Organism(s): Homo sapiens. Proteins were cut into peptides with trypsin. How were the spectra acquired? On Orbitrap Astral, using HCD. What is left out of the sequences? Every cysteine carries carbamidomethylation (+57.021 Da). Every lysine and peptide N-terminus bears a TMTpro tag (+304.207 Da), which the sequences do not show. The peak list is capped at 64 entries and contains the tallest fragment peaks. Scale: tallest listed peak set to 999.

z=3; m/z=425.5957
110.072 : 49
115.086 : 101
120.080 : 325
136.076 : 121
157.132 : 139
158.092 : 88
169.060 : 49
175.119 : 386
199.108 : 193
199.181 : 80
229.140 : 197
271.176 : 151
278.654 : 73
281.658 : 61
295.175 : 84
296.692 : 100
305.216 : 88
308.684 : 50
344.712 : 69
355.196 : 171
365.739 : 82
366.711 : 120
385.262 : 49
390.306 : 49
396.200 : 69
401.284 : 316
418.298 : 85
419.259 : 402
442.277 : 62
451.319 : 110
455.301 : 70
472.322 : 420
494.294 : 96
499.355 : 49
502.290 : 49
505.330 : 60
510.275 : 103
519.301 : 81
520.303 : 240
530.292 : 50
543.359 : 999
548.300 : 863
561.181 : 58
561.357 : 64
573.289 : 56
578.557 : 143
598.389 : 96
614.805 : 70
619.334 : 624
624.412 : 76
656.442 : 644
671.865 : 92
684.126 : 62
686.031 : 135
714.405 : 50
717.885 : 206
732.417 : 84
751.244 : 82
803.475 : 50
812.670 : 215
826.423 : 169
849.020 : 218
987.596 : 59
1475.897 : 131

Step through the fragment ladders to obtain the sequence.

The precursor at m/z 425.5957 with charge 3+ has a neutral mass of 1273.765 Da.

The y-ion series, read from the C-terminus, with a start of 19.018 (water plus a proton):
y1 175.119: +156.101 = R
y3 401.284: +226.165 = possibly L/I + L/I
y4 472.322: +71.038 = A
y5 543.359: +71.037 = A
y6 656.442: +113.083 = L/I
MH+ minus the last y ion: 618.33 = a mass that would fit Q + W, after taking off the terminal +304.21

The b-ion series, read from the N-terminus, with a start of 1.007 (one proton):
b1 419.259: +418.252 = N with the terminal +304.21
b2 548.300: +129.041 = E
b3 619.334: +71.034 = A
b4 732.417: +113.083 = L/I

From these steps alone: NEALAA{226.165}R. Mass does not tell L from I, so L stands for either.

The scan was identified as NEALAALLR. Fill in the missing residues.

LL accounts for the 226.165 gap (calc. 226.168).
Its calculated mass is 1273.768 Da, and the precursor gives 1273.765.

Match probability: 99%
Annotation:
175.12 → y(1) +R
401.28 → y(3) +LL
472.32 → y(4) +A
543.36 → y(5) +A
656.44 → y(6) +L
419.26 → b(1) +N
548.30 → b(2) +E
619.33 → b(3) +A
732.42 → b(4) +L
158.09 → y(1)-NH3
271.18 → y(2)-NH3
455.30 → y(4)-NH3
530.29 → b(2)-H2O
714.41 → b(4)-H2O
520.30 → a(2)